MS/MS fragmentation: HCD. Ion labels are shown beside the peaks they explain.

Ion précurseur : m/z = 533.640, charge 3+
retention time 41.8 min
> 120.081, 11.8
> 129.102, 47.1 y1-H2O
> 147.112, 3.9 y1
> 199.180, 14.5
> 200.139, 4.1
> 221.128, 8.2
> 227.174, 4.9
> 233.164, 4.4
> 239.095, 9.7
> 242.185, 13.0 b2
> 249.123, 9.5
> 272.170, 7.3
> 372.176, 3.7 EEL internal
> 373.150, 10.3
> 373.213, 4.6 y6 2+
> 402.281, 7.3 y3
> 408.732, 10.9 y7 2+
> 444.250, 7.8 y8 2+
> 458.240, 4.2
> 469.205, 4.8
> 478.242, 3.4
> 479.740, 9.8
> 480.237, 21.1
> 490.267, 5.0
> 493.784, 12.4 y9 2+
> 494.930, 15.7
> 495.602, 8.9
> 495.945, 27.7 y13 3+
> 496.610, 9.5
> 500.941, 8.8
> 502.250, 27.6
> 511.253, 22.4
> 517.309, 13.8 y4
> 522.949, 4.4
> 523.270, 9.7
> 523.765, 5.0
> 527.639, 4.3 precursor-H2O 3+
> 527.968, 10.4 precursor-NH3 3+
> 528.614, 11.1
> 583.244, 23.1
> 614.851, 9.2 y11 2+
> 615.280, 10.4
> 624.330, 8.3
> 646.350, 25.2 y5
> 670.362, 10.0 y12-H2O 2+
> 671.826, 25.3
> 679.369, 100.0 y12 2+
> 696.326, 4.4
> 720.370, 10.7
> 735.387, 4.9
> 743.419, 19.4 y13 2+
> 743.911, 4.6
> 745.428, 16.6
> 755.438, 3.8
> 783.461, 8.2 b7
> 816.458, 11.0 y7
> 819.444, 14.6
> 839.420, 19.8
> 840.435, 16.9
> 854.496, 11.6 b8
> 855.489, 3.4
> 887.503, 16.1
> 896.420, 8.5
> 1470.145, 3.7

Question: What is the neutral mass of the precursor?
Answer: 1597.898 Da. Working: subtract the proton mass 1.00728 from the m/z, then multiply by 3.

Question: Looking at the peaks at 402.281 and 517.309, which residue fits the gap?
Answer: The peaks are 115.028 apart, matching aspartate (D) with residue mass 115.027.

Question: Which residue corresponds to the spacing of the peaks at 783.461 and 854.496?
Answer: Spacing 71.035 -> alanine (A), residue mass 71.037.

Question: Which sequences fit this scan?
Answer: LKEELVAAVEDVRK (near certain, 99%)